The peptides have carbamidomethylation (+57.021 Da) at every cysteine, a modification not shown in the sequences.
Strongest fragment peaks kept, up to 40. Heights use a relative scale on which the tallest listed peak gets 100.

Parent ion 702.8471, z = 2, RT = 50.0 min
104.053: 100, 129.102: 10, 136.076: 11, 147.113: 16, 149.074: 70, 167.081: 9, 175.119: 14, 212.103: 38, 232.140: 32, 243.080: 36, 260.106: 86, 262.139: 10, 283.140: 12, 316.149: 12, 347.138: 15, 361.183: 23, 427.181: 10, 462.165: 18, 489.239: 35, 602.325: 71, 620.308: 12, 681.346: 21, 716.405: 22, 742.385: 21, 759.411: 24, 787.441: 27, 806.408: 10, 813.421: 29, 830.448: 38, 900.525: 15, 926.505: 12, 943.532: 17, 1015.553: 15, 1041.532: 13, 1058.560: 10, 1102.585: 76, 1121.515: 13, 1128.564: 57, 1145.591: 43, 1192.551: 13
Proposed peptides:
#1 MQSDLAR[Deamidated]LQEGR [90%]
#2 MQSDLARLQ[Deamidated]EGR [10%]
The site of the modification is ambiguous.
Modified residues: citrullination on R7
Molecular formula: C56H97N19O21S
Monoisotopic mass: 1403.6827 Da
Matched intensity: 63%
Bond coverage: 10 of 11
Organism: Homo sapiens
Observed mass: 1403.680 Da
Peak assignments under the best match:
104.053: 100 "imm(M)", 129.102: 10 "none", 136.076: 11 "none", 147.113: 16 "none", 149.074: 70 "none", 167.081: 9 "none", 175.119: 14 "y1", 212.103: 38 "none", 232.140: 32 "y2", 243.080: 36 "b2-17", 260.106: 86 "b2", 262.139: 10 "none", 283.140: 12 "none", 316.149: 12 "int(SDL)", 347.138: 15 "b3", 361.183: 23 "y3", 427.181: 10 "none", 462.165: 18 "b4", 489.239: 35 "y4", 602.325: 71 "y5", 620.308: 12 "none", 681.346: 21 "none", 716.405: 22 "none", 742.385: 21 "y6-17", 759.411: 24 "y6", 787.441: 27 "none", 806.408: 10 "none", 813.421: 29 "y7-17", 830.448: 38 "y7", 900.525: 15 "none", 926.505: 12 "y8-17", 943.532: 17 "y8", 1015.553: 15 "none", 1041.532: 13 "y9-17", 1058.560: 10 "y9", 1102.585: 76 "none", 1121.515: 13 "none", 1128.564: 57 "y10-17", 1145.591: 43 "y10", 1192.551: 13 "none"

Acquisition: The biological source of the sample is Homo sapiens. Recorded for this sample: material: saliva; clinical group: healthy; fraction: 5. Peptides were produced with trypsin as the protease. The data were collected using HCD fragmentation.